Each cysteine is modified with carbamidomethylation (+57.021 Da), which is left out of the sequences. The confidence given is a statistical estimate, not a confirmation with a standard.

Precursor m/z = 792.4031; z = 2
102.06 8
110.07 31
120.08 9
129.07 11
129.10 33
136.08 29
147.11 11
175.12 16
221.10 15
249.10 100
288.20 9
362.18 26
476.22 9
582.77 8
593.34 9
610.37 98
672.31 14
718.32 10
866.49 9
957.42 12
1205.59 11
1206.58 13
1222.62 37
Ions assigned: 175.12: y1 +R, 288.20: y2 +L, 610.37: y5 +PPQ, 866.49: y7 +QQ, 1222.62: y10 +NNQ, 249.10: b2 +(pyro)-QH, 362.18: b3 +I, 476.22: b4 +N, 718.32: b6 +NQ, 593.34: y5-17, 1205.59: y10-17, 957.42: b8-17, 221.10: a2, 110.07: H immonium
Candidate sequences:
  (pyro)-QHINNQQQPPQLR (0.90)
Chemical formula: C67H106N24O21; Mass error: -3.0 ppm; Share of listed intensity explained: 74%; Source protein: Isoform 3 of Kinesin-like protein KIF1B (KIF1B, O60333-3); Location: 1036-1048; Protein's organism: Homo sapiens; Stretches of unproven order: Q1-H2, N5-Q6, P9-Q11

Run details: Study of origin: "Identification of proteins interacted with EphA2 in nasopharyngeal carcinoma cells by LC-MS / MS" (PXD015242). The sample derives from Homo sapiens. Enzymatic digestion was performed using trypsin. MS/MS on Q Exactive, fragmentation by HCD.